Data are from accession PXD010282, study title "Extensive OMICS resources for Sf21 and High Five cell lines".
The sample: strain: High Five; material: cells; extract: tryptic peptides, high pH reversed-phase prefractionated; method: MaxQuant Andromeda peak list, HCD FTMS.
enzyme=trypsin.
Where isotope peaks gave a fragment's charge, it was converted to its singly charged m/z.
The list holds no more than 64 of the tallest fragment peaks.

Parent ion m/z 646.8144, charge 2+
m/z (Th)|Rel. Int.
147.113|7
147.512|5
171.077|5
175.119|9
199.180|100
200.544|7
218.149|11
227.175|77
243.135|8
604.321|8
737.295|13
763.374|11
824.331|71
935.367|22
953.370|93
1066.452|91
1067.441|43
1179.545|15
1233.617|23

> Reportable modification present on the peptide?
No reportable modification.

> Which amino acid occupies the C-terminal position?
That is lysine (K).

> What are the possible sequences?
ILLESSSDDDAK
Chance of being right: 99%

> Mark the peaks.
y1 147.113, y2 218.149, y7 737.295, y8 824.331, y9 953.370, y10 1066.452, y11 1179.545, b2 227.175, y9-H2O 935.367, a2 199.180, LE internal 243.135